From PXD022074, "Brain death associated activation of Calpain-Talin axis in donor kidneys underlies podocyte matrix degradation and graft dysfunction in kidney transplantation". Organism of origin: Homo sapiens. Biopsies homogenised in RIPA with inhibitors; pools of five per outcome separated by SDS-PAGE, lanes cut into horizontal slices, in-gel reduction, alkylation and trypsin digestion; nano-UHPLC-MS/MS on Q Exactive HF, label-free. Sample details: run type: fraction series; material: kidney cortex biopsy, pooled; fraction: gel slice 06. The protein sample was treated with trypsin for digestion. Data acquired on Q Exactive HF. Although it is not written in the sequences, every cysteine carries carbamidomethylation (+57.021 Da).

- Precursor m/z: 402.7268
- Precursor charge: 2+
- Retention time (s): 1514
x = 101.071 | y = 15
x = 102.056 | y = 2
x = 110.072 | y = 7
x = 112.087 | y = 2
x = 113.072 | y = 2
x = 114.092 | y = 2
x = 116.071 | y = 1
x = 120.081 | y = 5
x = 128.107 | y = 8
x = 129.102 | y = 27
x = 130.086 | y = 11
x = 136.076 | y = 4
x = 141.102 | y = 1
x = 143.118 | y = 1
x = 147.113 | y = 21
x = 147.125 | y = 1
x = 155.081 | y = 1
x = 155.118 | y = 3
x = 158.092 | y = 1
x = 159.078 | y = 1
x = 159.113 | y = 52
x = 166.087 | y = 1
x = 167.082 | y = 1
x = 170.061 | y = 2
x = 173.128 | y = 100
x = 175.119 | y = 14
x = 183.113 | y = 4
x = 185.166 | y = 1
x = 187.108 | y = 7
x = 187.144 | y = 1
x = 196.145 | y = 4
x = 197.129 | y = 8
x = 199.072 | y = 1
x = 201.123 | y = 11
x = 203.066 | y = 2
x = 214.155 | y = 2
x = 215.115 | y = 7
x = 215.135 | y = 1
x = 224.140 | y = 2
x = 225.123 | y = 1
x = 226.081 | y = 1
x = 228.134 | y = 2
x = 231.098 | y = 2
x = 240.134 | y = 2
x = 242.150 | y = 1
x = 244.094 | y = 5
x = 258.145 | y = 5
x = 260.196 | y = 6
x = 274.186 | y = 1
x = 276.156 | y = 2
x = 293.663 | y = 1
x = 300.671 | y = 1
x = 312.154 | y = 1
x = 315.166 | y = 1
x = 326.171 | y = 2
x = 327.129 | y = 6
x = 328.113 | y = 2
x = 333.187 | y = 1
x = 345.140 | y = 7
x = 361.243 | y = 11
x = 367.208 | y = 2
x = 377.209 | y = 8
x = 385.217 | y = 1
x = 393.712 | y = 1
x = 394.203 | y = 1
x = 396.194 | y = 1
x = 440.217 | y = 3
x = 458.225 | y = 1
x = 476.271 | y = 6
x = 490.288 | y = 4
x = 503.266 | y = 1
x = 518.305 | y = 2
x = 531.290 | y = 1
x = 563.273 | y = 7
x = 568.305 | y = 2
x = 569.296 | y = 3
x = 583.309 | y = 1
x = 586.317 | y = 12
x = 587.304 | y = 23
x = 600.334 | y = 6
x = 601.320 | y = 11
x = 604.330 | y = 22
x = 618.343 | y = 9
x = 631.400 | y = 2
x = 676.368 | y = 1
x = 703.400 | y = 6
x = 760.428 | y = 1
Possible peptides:
1. TVQDTLK [almost certain, 99%]
Modifications: none | Elemental formula: C34H61N9O13 | Theoretical neutral mass: 803.4389 Da | Explained intensity: 55% | Bonds covered: 6 of 6 | Protein's organism: Homo sapiens | Neutral mass: 803.439 Da | Order not fixed by the main ion series: none
Peak identities:
imm. Q: 101.071
y1-H2O: 129.102
y1-NH3: 130.086
y1: 147.113
a2: 173.128
b2-H2O: 183.113
b2: 201.123
VQ internal: 228.134
QD internal: 244.094
y2: 260.196
y5-H2O++: 293.663
b3-NH3: 312.154
QDT-H2O internal: 327.129
QDT internal: 345.140
y3: 361.243
QDTL internal: 458.225
y4: 476.271
y5-H2O: 586.317
y5-NH3: 587.304
y5: 604.330
y6: 703.400